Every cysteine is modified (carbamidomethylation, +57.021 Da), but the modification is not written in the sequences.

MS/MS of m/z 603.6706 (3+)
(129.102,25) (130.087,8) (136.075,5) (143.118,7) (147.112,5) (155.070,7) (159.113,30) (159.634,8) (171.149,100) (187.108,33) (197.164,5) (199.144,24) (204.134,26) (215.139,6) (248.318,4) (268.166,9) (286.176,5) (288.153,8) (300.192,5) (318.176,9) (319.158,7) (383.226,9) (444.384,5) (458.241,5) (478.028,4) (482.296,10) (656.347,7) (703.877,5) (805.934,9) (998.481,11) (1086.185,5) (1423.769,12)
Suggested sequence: VVSVLTVLHQDWLN(+0.98)GK, probable; VVSVLTVLHQ(+0.98)DWLNGK, unlikely
The fragments leave the site open.
Matched intensity: 68%; Backbone bonds with an ion: 7 of 15; Precursor neutral mass: 1807.990 Da
Matched peaks for the first candidate:
129.10,y1-H2O
130.09,y1-NH3
147.11,y1
171.15,a2
187.11,y2-NH3
199.14,b2
204.13,y2
215.14,int. LT
268.17,b3-H2O
286.18,b3
300.19,int. SVL
319.16,y3
656.35,y11++
703.88,y12-H2O++
805.93,y14++
998.48,y8

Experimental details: Sample source (organism): Homo sapiens. The sample: material: cerebrospinal fluid. The protein sample was treated with trypsin for digestion. The mass spectrometer was Q Exactive. The peak lists were processed by MaxQuant, which moves fragments of known charge to their 1+ m/z.